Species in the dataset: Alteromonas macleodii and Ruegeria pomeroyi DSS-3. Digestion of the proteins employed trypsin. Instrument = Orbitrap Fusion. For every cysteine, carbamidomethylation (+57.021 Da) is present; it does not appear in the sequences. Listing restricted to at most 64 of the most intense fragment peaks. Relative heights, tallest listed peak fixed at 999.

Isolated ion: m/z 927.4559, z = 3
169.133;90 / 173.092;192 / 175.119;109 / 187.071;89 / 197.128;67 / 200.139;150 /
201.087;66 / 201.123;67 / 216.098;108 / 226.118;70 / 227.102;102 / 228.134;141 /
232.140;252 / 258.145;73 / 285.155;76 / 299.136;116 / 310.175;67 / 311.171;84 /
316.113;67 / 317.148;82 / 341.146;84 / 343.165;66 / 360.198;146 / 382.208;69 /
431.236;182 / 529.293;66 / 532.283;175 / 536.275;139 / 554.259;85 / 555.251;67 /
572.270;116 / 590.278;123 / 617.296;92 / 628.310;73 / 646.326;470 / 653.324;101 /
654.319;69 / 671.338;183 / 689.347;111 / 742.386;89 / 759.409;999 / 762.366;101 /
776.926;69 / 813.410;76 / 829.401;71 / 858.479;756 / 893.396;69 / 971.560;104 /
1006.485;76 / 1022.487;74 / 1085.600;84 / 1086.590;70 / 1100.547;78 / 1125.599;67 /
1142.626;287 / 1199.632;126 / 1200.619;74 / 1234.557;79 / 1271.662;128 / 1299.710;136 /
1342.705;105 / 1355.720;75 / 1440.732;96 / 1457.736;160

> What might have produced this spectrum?
TATSQTVGTFETVDAEGNLVLNTAQGR, fairly high, 90%

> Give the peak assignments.
175.119 -> y(1), 232.140 -> y(2), 360.198 -> y(3), 431.236 -> y(4), 532.283 -> y(5), 646.326 -> y(6), 759.409 -> y(7), 858.479 -> y(8), 971.560 -> y(9), 1085.600 -> y(10), 1142.626 -> y(11), 1271.662 -> y(12), 1342.705 -> y(13), 1457.736 -> y(14), 173.092 -> b(2), 590.278 -> b(6), 689.347 -> b(7), 628.310 -> y(6)-H2O, 742.386 -> y(7)-NH3, 1125.599 -> y(11)-NH3, 343.165 -> b(4)-H2O, 572.270 -> b(6)-H2O, 671.338 -> b(7)-H2O, 829.401 -> b(9)-H2O, 187.071 -> internal-DA, 200.139 -> internal-NL-CO, 201.087 -> internal-AE, 201.123 -> internal-TV, 216.098 -> internal-SQ, 228.134 -> internal-NL, 258.145 -> internal-TVG, 285.155 -> internal-GNL, 299.136 -> internal-TSQ-H2O, 316.113 -> internal-DAE, 317.148 -> internal-TSQ

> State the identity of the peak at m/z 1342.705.
The m/z 1342.705 peak is y(13), meaning the last 13 residues (AEGNLVLNTAQGR), charge 1+.

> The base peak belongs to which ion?
It is y(7) at m/z 759.409: the last 7 residues (LNTAQGR), charge 1+.